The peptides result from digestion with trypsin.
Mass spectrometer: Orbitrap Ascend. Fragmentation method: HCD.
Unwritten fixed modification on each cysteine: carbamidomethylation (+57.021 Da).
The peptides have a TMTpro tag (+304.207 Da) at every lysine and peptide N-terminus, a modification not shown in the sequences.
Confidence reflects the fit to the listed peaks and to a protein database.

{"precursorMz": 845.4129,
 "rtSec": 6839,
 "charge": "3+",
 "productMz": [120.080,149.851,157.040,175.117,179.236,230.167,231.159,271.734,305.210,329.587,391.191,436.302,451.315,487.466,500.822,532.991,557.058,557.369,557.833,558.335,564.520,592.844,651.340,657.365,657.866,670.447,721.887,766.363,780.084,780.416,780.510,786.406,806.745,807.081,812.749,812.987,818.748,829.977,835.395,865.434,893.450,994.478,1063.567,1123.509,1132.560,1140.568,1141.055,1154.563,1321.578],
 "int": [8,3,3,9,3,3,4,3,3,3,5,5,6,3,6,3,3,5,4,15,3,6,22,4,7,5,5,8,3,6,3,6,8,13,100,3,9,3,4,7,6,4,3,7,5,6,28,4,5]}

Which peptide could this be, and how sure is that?
RLLLAEDS(ph)EEEVDFLSER
Assignment confidence: confident, 99%
Not ruled out: none

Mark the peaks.
175.117 y1; 391.191 y3; 651.340 y5; 766.363 y6; 865.434 y7; 994.478 y8; 1123.509 y9; 231.159 b1^2; 436.302 b5^2; 500.822 b6^2; 558.335 b7^2; 835.395 b11^2; 1321.578 y11-98; 557.369 b2-17; 670.447 b3-17; 592.844 b8-98^2; 657.365 b9-98^2; 721.887 b10-98^2; 786.406 b11-98^2; 893.450 b13-98^2; 812.749 precursor-98^3; 120.080 immonium F; 305.210 cleaved tag; 657.866 b9-98^2 M+1

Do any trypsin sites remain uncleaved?
Yes; the enzyme missed 1, after R1.